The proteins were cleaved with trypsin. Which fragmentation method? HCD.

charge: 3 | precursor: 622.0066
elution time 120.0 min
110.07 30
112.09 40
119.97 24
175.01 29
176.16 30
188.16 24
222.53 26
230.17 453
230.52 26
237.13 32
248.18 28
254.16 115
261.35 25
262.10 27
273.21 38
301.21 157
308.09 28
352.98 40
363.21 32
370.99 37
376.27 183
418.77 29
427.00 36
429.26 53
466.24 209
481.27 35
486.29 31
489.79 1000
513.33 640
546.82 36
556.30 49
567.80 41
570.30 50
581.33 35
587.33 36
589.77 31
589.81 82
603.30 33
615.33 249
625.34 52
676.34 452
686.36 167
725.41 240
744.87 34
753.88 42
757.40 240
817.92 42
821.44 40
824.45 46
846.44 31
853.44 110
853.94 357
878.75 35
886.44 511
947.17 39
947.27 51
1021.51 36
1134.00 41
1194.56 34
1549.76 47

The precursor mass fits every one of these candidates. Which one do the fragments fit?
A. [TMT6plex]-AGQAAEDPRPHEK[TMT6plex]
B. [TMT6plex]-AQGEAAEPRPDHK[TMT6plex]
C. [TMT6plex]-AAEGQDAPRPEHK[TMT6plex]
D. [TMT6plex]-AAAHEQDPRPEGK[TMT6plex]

B, i.e. [TMT6plex]-AQGEAAEPRPDHK[TMT6plex].

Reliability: 0.99
Identified fragments: y1+ at 376.27, y2+ at 513.33, y4+ at 725.41, y4++ at 363.21, y6++ at 489.79, y9++ at 625.34, b1+ at 301.21, b2+ at 429.26, b3+ at 486.29, b4+ at 615.33, b5+ at 686.36, b6+ at 757.40, b7+ at 886.44, b9++ at 570.30, b11++ at 676.34, b12++ at 744.87, y6-NH3++ at 481.27, a1+ at 273.21, a4+ at 587.33, internal-PR at 254.16, internal-PRPD at 466.24, internal-PRPDH at 603.30, immonium H at 110.07, immonium R-NH3 at 112.09, tag ion at 230.17